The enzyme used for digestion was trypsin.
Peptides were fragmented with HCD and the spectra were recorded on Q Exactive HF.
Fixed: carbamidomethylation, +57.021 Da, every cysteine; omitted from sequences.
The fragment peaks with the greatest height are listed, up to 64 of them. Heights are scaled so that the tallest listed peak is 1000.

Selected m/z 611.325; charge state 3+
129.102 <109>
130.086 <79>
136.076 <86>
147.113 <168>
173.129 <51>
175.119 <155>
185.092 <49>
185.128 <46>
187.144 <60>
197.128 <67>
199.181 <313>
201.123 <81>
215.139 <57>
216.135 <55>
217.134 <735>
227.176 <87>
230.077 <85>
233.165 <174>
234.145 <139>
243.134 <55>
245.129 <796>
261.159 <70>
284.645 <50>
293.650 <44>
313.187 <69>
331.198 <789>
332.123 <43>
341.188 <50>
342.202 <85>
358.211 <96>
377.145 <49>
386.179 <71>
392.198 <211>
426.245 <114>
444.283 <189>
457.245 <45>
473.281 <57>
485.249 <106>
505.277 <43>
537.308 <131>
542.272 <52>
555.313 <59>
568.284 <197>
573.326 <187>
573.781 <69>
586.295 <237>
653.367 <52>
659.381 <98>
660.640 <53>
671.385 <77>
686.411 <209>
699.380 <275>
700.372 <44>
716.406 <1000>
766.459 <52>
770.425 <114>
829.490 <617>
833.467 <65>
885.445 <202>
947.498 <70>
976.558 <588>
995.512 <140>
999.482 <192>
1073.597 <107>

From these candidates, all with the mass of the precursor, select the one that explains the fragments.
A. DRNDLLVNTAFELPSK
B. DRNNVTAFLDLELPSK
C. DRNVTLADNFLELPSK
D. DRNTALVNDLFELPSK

The answer is C. Ion types: b and y; matched: 6 for A, 8 for B, 16 for C and 9 for D.

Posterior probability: 99%
Marked peaks: y1-H2O+ 129.102, y1-NH3+ 130.086, y1+ 147.113, y2-H2O+ 216.135, y2+ 234.145, b5-H2O++ 284.645, b5++ 293.650, y3-H2O+ 313.187, y3+ 331.198, b6-H2O++ 341.188, int(DNF) 377.145, b3+ 386.179, y4+ 444.283, b4+ 485.249, y5-H2O+ 555.313, b5-H2O+ 568.284, y5+ 573.326, b10++ 573.781, b5+ 586.295, a6+ 671.385, y6+ 686.411, b6+ 699.380, b7+ 770.425, y7+ 833.467, b8+ 885.445, b9+ 999.482